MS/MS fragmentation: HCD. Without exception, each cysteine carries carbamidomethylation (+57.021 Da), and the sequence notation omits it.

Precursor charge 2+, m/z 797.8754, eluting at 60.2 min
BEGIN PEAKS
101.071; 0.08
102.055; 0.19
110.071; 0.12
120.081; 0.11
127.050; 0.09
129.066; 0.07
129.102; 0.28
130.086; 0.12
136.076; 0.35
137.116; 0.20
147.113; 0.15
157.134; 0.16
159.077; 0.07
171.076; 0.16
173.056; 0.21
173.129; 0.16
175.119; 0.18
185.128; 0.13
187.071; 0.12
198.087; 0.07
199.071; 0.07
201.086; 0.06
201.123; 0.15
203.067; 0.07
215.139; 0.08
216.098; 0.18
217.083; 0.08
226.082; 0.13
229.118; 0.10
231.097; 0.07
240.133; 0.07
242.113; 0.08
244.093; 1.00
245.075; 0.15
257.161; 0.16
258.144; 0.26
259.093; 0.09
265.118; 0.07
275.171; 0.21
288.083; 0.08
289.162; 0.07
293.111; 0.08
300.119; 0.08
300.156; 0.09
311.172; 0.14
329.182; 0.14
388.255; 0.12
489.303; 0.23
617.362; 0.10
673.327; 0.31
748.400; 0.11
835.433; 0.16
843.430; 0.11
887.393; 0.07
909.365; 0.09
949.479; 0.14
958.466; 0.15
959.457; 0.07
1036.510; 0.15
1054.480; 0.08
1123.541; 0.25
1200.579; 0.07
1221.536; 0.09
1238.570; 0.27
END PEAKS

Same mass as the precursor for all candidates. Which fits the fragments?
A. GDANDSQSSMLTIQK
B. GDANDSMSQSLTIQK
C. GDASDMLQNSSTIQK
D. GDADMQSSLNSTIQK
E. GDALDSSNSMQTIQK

Best fit: E
Matched b and y ions stand at 6 for A, 6 for B, 6 for C, 6 for D and 13 for E.

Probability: 0.99
Marked peaks: imm(Q) = 101.071, y1-H2O = 129.102, y1-NH3 = 130.086, y1 = 147.113, AL-CO internal = 157.134, DA-CO internal = 159.077, b2 = 173.056, AL internal = 185.128, DA internal = 187.071, LD-CO internal = 201.123, DS internal = 203.067, TI internal = 215.139, a3 = 216.098, b3-H2O = 226.082, LD internal = 229.118, b3 = 244.093, y2-H2O = 257.161, y2-NH3 = 258.144, y2 = 275.171, DAL internal = 300.156, y3 = 388.255, y4 = 489.303, y5 = 617.362, y6 = 748.400, y7 = 835.433, y8 = 949.479, y9 = 1036.510, y10 = 1123.541, y11-NH3 = 1221.536, y11 = 1238.570